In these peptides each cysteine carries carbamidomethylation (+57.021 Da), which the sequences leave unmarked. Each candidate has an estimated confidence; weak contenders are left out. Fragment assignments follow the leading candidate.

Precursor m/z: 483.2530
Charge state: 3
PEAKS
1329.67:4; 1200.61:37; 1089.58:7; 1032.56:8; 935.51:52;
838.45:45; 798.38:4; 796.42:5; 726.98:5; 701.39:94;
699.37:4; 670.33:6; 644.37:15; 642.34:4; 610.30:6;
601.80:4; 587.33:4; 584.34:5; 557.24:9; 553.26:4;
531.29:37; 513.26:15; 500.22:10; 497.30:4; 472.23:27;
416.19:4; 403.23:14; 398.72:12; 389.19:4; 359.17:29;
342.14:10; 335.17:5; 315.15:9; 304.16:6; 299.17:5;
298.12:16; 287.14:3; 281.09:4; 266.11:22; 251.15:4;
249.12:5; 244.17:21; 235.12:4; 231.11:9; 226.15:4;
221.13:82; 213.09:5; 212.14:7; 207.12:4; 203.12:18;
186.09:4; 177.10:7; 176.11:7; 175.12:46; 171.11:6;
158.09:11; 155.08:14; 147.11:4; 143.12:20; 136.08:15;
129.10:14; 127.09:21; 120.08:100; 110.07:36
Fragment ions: y1+ (175.12); y2+ (304.16); y3+ (403.23); y4+ (531.29); y5+ (644.37); y6+ (701.39); y7+ (838.45); y8+ (935.51); y9+ (1032.56); y10+ (1089.58); b2+ (231.11); b3+ (359.17); b4+ (416.19); b6+ (610.30); y1-NH3+ (158.09); y2-NH3+ (287.14); y11-NH3+ (1200.61); b3-NH3+ (342.14); a2+ (203.12); int. GP-CO (127.09); int. GI-CO (143.12); int. GP (155.08); int. GI (171.11); int. PH-CO (207.12); int. PH (235.12); int. GIQ (299.17); int. GPPH (389.19); imm. H (110.07); imm. F (120.08)
Assignment: T[-18.0106]FQGPPHGIQVER
Estimated confidence: fairly confident, 85%
Mods: dehydration on T1
Molecular formula: C65H98N20O18
Matched intensity: 65%
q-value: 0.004
Residues the ladder does not order: T1-F2

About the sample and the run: Taxon: Brachypodium distachyon. The sample: material: leaf; health: healthy; extract: co-immunoprecipitation eluate, in-gel trypsin digest. Cleavage enzyme: trypsin. Acquired on Q Exactive HF. Fragment peaks have been charge-reduced to 1+ wherever their charge could be determined.